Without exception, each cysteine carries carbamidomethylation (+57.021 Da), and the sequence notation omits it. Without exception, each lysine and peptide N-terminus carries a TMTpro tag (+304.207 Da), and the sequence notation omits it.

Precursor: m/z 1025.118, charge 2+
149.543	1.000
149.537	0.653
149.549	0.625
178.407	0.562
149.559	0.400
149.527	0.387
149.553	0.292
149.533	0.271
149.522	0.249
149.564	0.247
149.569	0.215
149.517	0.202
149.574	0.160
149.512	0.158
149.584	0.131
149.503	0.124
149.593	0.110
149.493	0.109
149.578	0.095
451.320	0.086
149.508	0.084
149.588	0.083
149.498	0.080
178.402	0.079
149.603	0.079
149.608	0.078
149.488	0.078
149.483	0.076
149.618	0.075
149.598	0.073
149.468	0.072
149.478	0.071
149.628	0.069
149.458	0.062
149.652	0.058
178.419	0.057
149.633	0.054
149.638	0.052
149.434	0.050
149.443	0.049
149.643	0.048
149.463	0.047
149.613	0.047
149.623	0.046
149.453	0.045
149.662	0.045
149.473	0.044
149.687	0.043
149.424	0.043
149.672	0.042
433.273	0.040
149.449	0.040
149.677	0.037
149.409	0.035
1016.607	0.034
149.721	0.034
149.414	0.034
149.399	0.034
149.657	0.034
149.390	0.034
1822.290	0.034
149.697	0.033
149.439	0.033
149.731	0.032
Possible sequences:
- QVQLSQGQNVVIK | low
What each peak is: y1 = 451.320, b1 = 433.273, p-NH3^2+ = 1016.607

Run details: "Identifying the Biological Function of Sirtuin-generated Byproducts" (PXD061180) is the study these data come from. Material from Homo sapiens was analysed. Sample conditions: strain: HCT116; material: cell lysate; extract: soluble fraction after 48-58 °C heat gradient; multiplexed treatments: water control, O-acetyl-ADP-ribose, ADP-ribose, nicotinamide, NAD, AMP (1 mM each). Protein cleavage by trypsin. Fragmentation by HCD; spectra measured on Orbitrap Fusion Lumos.